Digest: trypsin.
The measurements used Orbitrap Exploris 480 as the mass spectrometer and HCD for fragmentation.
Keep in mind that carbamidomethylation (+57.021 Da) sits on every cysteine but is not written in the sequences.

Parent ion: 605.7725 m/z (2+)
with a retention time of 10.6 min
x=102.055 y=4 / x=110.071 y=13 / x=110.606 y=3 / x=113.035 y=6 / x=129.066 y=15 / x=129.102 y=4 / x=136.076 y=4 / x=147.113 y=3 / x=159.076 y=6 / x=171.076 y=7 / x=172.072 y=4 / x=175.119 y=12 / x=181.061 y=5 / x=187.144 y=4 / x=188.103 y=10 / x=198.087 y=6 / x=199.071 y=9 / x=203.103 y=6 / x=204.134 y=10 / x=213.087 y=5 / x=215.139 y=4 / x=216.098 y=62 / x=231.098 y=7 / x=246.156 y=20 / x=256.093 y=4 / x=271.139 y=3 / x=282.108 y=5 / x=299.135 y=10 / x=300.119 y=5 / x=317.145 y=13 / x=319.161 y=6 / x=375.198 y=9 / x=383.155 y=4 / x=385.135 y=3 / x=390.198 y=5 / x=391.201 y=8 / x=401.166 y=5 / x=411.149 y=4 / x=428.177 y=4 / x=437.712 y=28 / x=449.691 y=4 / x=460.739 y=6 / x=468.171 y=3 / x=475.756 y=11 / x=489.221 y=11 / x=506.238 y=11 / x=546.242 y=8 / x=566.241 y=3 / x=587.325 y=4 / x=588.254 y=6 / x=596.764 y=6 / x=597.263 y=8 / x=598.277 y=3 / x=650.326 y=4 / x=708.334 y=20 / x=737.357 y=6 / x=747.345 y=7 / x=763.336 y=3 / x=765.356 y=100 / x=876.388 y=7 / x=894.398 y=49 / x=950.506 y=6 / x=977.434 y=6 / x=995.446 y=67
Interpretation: TNTEGTTMEAR (99%)
PTMs: none
Precursor mass error: +0.7 ppm
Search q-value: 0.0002
Precursor neutral mass: 1209.530 Da
Stretches of unproven order: T1-N2
Identified fragments: immonium E (102.055) | int. GT (159.076) | y1+ (175.119) | a2+ (188.103) | b2-H2O+ (198.087) | b2-NH3+ (199.071) | int. TT (203.103) | int. TE-H2O (213.087) | b2+ (216.098) | int. TE (231.098) | y2+ (246.156) | b3-H2O+ (299.135) | b3-NH3+ (300.119) | b3+ (317.145) | y3+ (375.198) | b4-H2O+ (428.177) | y4+ (506.238) | y10-H2O++ (546.242) | precursor-H2O++ (596.764) | precursor-NH3++ (597.263) | y6+ (708.334) | y7-H2O+ (747.345) | y7+ (765.356) | y8-H2O+ (876.388) | y8+ (894.398) | y9-H2O+ (977.434) | y9+ (995.446)